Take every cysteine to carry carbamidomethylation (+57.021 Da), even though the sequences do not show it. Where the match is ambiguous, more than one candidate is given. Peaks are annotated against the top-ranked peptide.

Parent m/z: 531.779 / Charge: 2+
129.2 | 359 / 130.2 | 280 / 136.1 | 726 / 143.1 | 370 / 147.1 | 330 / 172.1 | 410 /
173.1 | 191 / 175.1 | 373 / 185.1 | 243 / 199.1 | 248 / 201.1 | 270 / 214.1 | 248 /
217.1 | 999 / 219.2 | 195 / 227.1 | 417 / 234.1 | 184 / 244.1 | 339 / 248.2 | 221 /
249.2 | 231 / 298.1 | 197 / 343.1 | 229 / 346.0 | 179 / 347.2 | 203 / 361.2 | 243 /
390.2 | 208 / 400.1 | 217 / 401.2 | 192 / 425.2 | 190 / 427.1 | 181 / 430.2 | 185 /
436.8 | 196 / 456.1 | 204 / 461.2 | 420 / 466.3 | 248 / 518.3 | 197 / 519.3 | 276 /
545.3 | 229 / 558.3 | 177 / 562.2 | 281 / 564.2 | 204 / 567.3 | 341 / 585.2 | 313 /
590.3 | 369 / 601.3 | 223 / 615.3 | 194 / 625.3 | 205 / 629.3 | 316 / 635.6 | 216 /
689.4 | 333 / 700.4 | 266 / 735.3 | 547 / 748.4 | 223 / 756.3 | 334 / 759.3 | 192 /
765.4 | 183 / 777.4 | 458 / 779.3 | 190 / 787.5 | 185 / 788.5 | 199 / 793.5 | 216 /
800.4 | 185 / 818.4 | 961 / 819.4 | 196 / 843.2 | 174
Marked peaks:
147.1  y1
234.1  y2
347.2  y3
461.2  y4
590.3  y5
689.4  y6
818.4  y7
466.3  y8^2
129.2  y1-H2O
227.1  b2-H2O
217.1  a2
819.4  y7 13C
Likeliest peptide: MIEVENLSK [99%]
Modifications: none; Calculated monoisotopic mass: 1061.5427 Da; Backbone bonds with an ion: 8 of 8; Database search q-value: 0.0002; Taxon: Trichodesmium erythraeum; Measured neutral mass: 1061.543 Da; Stretches of unproven order: none

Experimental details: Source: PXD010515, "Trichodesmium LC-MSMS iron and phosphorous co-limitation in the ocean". Taxonomy: Trichodesmium erythraeum IMS101. Sample conditions: strain: IMS101. Protease: trypsin. Which instrument? Orbitrap Fusion. Low-resolution MS/MS; allow 0.5 m/z on fragment masses.